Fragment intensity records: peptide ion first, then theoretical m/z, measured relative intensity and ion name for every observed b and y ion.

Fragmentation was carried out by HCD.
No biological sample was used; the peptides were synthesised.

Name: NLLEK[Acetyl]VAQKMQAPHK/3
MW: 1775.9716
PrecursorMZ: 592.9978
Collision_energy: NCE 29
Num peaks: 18
147.113 4 y1
228.134 18 b2
284.172 1 y2
341.218 9 b3
381.224 8 y3
420.231 2 y7²⁺
452.262 4 y4
519.779 4 y9²⁺
569.313 6 y10²⁺
580.320 2 y5
654.366 14 y11²⁺
711.361 10 y6
718.888 44 y12²⁺
775.430 100 y13²⁺
831.972 2 y14²⁺
839.456 5 y7
1038.551 8 y9
1137.620 2 y10

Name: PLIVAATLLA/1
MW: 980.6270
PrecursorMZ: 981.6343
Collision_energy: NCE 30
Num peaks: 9
203.139 2 y2
211.144 63 b2
324.228 100 b3
423.297 70 b4
494.334 59 b5
565.371 50 b6
666.419 40 b7
779.503 14 b8
892.587 5 b9

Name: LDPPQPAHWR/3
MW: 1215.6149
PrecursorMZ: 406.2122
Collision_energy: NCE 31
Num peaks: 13
175.119 16 y1
229.118 16 b2
249.632 2 y3²⁺
333.677 6 y5²⁺
361.198 10 y2
428.719 7 b8²⁺
446.233 21 y7²⁺
494.759 28 y8²⁺
498.257 9 y3
569.294 5 y4
666.347 100 y5
794.406 9 y6
891.458 21 y7

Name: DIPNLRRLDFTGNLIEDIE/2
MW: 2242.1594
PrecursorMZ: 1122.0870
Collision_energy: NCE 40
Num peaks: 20
148.060 16 y1
229.118 20 b2
261.145 12 y2
326.171 3 b3
440.214 3 b4
547.309 84 b9²⁺
620.844 9 b10²⁺
671.367 5 b11²⁺
699.878 17 b12²⁺
709.399 6 b6
756.900 34 b13²⁺
813.442 12 b14²⁺
865.500 9 b7
869.984 11 b15²⁺
934.505 100 b16²⁺
978.584 11 b8
992.018 72 b17²⁺
1008.031 9 y17²⁺
1064.573 45 y18²⁺
1093.611 11 b9